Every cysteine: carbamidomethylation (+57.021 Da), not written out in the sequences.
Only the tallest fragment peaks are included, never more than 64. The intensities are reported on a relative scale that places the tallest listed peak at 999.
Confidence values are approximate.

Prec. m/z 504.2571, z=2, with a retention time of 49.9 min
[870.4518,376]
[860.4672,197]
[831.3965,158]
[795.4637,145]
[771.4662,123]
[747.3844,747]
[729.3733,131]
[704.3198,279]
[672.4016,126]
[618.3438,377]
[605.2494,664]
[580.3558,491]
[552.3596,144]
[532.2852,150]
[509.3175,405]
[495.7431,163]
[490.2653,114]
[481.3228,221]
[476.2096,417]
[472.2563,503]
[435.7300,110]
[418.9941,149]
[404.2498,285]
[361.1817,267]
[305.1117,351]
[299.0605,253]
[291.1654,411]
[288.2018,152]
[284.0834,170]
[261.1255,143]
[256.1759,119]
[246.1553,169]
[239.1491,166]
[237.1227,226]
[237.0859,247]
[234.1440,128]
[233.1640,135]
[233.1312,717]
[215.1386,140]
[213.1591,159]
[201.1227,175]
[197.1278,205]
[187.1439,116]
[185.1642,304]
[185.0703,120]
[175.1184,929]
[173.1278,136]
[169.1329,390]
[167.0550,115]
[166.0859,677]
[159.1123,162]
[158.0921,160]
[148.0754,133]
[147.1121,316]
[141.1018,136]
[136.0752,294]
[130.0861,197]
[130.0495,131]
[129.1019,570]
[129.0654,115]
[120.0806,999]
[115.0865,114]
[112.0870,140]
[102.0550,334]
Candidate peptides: {"M(ox)LEDVLGSK": 0.99}
Elemental formula: C42H74N10O16S
Theoretical neutral mass: 1006.5005 Da
Error: -0.8 ppm
Backbone bonds with an ion: 7 of 8
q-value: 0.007
Organism: Stylophora pistillata
Observed mass: 1006.500 Da
Ion assignments: 747.3844 (y7), 233.1312 (a2), 129.1019 (y1-H2O), 472.2563 (p-CH4SO²⁺), 291.1654 (y3), 618.3438 (y6), 102.0550 (E immonium), 147.1121 (y1), 404.2498 (y4), 197.1278 (b2-CH4SO), 130.0861 (y1-NH3), 860.4672 (y8), 495.7431 (p-NH3²⁺), 261.1255 (b2), 729.3733 (y7-H2O), 234.1440 (y2)

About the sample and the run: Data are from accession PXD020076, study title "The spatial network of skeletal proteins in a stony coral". Sample source (organism): Stylophora pistillata. Sample conditions: material: skeleton (cleaned skeletal powder); treatment: BS3 cross-linking; extract: EDTA-insoluble skeletal organic matrix. For digestion, trypsin was used. Data were collected on Q Exactive HF.